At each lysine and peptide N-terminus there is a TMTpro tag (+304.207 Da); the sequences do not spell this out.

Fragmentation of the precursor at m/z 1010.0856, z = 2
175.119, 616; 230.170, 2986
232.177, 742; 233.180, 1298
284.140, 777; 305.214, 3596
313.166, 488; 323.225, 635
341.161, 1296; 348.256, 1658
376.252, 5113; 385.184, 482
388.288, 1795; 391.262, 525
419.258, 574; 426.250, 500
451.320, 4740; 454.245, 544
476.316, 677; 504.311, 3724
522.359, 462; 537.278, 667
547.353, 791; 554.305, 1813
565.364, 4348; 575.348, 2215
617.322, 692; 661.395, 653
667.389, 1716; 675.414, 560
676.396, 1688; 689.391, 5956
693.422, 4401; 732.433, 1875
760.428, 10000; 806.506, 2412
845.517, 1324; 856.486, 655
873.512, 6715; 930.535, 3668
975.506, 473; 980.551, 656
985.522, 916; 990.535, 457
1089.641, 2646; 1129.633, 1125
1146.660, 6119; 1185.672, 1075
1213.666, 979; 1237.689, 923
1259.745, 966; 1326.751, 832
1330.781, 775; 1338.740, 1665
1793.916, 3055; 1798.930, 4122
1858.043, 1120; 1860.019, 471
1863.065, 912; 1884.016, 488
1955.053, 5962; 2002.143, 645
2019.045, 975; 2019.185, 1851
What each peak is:
284.140: int PW
305.214: intact tag
341.161: int GPW
348.256: a(1)+
376.252: b(1)+
385.184: int QANA
451.320: y(1)+
454.245: int IGPW
476.316: a(2)+
504.311: b(2)+
547.353: a(3)+
565.364: y(2)+
575.348: b(3)+
661.395: a(4)+
675.414: y(3)-H2O+
676.396: y(3)-NH3+
689.391: b(4)+
693.422: y(3)+
732.433: a(5)+
760.428: b(5)+
806.506: y(4)+
845.517: a(6)+
856.486: b(6)-NH3+
873.512: b(6)+
930.535: b(7)+
1089.641: y(6)+
1129.633: y(7)-NH3+
1146.660: y(7)+
1185.672: a(9)+
1213.666: b(9)+
1259.745: y(8)+
1326.751: b(10)+
1330.781: y(9)+
Best match: AQANAIGPWIQNK
Assignment confidence: 99%
Also possible: none
Elemental formula: C79[13C]14H149N21[15N]4O24 | Calculated monoisotopic mass: 2018.1558 Da | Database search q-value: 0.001 | Source protein: Alpha-actinin-2 (ACTN2, P35609) | Protein's organism: Homo sapiens | Stretches of unproven order: P8-W9

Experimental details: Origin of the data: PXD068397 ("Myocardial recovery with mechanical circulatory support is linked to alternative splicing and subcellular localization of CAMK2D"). Source organism: Homo sapiens. Proteins were proteolysed with trypsin. MS used: Q Exactive HF-X. Note that fragments of known charge are reported as if singly charged.